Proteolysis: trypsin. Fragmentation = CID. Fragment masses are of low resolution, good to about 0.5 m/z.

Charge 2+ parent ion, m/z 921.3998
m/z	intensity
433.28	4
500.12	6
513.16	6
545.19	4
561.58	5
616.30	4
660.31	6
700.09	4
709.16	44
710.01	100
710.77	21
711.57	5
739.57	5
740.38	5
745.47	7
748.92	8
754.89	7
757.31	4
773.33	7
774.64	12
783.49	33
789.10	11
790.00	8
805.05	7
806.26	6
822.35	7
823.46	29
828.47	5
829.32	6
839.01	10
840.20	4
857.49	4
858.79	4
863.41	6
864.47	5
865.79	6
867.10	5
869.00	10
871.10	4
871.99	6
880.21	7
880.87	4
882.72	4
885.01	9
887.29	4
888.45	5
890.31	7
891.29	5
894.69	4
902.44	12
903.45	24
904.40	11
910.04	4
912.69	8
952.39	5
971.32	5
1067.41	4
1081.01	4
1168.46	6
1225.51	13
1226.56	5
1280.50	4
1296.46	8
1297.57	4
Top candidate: IYGPDAGTDYEDNQQR (confidence 99%)
Theoretical neutral mass: 1840.7864 Da | Bonds covered: 9 of 15 | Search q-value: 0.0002
Peak labels: {"545.19": "y4", "660.31": "y5", "789.10": "y6", "952.39": "y7", "1067.41": "y8", "1168.46": "y9", "1225.51": "y10", "1296.46": "y11", "783.49": "y14++", "890.31": "b9", "757.31": "b8-H2O", "1226.56": "y10 13C"}